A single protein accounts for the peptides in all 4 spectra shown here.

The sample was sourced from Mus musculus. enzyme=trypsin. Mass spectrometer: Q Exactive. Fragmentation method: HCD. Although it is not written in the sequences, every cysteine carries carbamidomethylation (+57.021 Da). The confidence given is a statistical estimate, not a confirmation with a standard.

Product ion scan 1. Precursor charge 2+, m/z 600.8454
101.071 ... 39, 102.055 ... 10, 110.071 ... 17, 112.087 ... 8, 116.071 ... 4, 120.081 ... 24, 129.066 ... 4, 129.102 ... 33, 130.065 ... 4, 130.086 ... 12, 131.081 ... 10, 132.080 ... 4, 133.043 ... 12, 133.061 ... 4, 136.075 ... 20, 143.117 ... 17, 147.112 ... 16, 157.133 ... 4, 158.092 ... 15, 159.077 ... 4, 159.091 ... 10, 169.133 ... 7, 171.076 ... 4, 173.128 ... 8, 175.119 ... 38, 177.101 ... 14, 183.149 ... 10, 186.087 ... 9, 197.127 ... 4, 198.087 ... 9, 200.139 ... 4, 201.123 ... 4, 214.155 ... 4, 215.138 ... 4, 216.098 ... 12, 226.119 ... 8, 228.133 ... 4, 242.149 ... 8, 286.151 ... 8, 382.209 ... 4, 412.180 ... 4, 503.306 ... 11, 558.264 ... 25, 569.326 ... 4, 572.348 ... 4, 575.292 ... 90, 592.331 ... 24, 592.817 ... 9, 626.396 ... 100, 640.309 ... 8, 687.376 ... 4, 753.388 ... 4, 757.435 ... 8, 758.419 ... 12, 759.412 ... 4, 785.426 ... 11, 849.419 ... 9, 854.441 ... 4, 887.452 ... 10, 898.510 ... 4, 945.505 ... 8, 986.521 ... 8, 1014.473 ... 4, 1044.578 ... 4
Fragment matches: 175.12 y1 +R, 626.40 y5, 945.51 y8 +GFD, 1044.58 y9 +V, 575.29 b5, 785.43 b7 +PI, 898.51 b8 +L, 158.09 y1-NH3, 286.15 y2-NH3, 558.26 b5-NH3, 757.44 a7, 592.33 parent-NH3(2+), 214.16 LQ-CO internal, 242.15 LQ internal, 101.07 immonium Q, 112.09 immonium R-NH3, 120.08 immonium F
First choice: RVGFDPILQR
Confidence: 0.99

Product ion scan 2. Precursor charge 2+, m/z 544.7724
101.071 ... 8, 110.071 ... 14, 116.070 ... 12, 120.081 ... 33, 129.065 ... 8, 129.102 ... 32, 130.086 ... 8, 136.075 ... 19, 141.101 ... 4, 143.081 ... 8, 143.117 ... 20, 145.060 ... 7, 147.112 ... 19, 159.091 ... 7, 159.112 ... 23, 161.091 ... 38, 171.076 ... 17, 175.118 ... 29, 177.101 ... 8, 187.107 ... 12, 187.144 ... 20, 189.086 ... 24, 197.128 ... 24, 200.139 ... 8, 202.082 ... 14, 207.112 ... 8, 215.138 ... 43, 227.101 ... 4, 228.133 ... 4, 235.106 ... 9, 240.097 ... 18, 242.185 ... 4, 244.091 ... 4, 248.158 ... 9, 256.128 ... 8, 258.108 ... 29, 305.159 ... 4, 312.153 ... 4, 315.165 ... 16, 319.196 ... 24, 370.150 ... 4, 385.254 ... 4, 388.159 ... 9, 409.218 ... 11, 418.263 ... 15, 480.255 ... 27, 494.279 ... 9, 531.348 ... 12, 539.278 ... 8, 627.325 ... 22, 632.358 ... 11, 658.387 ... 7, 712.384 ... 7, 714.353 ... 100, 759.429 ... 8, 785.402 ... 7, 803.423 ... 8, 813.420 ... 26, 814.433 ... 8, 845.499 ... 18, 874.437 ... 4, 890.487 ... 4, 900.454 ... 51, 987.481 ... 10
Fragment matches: 175.12 y1 +R, 409.22 y3 +SF, 480.26 y4 +A, 627.33 y5 +F, 714.35 y6 +S, 813.42 y7 +V, 900.45 y8 +S, 987.48 y9 +S, 189.09 b2 +TS, 305.16 y2-NH3, 171.08 b2-H2O, 258.11 b3-H2O, 161.09 a2, 159.11 SV-CO internal, 187.11 SV internal, 207.11 SF-CO internal, 235.11 SF internal, 120.08 immonium F
First choice: TSSVSFASFR
Confidence: 0.99

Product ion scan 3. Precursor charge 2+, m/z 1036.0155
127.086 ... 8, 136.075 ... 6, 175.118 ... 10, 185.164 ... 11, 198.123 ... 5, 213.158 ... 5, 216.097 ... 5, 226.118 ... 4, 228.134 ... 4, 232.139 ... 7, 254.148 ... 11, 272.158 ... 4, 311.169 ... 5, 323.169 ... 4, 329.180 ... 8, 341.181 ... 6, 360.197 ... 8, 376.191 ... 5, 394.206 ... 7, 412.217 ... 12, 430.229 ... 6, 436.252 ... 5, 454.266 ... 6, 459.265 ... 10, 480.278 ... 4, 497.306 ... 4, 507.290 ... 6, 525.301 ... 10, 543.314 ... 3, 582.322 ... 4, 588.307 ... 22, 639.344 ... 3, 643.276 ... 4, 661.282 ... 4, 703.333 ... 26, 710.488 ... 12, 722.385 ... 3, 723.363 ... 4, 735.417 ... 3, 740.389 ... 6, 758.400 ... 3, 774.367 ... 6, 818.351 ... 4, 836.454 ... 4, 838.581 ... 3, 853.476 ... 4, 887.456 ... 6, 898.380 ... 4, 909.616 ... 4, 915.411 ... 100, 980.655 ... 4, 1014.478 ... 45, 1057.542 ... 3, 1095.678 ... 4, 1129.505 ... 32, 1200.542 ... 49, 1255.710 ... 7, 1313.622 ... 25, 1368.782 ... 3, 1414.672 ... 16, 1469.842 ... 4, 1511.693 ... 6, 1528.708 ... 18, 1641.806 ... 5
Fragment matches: 175.12 y1 +R, 232.14 y2 +G, 360.20 y3 +Q, 459.27 y4 +V, 588.31 y5 +E, 703.33 y6 +D, 818.35 y7 +D, 915.41 y8 +P, 1014.48 y9 +V, 1129.51 y10 +D, 1200.54 y11 +A, 1313.62 y12 +L, 1414.67 y13 +T, 1528.71 y14 +N, 1641.81 y15 +L, 272.16 b3 +ASL, 329.18 b4 +G, 430.23 b5 +T, 543.31 b6 +L, 758.40 b8 +NT, 1057.54 b11 +LAD, 898.38 y8-NH3, 1511.69 y14-NH3, 254.15 b3-H2O, 311.17 b4-H2O, 412.22 b5-H2O, 525.30 b6-H2O, 639.34 b7-H2O, 740.39 b8-H2O, 853.48 b9-H2O, 216.10 NT internal, 228.13 LN internal
First choice: ASLGTLNTLADVPDDEVQGR
Confidence: 0.99

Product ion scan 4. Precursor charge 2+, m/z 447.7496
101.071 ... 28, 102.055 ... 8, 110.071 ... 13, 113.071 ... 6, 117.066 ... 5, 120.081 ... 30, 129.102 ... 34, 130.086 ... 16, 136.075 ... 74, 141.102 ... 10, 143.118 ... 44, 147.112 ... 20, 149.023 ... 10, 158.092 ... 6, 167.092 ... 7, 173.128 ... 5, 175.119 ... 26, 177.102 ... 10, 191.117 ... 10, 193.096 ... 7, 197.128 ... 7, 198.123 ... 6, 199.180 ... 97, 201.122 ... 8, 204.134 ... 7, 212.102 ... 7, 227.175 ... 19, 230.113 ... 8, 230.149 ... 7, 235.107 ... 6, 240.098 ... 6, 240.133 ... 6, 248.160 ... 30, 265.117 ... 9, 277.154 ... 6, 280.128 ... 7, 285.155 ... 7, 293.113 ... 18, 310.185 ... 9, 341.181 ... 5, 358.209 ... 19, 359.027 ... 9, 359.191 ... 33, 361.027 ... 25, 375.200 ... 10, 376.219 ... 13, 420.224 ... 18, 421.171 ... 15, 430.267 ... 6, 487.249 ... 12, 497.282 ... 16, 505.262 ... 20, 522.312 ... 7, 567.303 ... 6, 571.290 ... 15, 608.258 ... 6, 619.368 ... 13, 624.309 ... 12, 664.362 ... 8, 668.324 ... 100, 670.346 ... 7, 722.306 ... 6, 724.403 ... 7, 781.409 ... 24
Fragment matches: 147.11 y1 +K, 248.16 y2 +T, 376.22 y3 +Q, 505.26 y4 +E, 668.32 y5 +Y, 781.41 y6 +L, 227.18 b2 +LL, 129.10 y1-H2O, 130.09 y1-NH3, 230.15 y2-H2O, 358.21 y3-H2O, 359.19 y3-NH3, 487.25 y4-H2O, 199.18 a2, 212.10 QT-H2O internal, 230.11 QT internal, 265.12 YE-CO internal, 277.15 LY internal, 293.11 YE internal, 421.17 YEQ internal, 101.07 immonium Q, 102.06 immonium E, 136.08 immonium Y
First choice: LLYEQTK
Confidence: 0.99

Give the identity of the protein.
Beta-1,4 N-acetylgalactosaminyltransferase 2 (B4galnt2, Q09199).

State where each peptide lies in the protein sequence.
TSSVSFASFR (2-11), ASLGTLNTLADVPDDEVQGR (175-194), LLYEQTK (383-389), RVGFDPILQR (429-438).

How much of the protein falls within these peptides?
9% coverage, from 47 of 510 residues.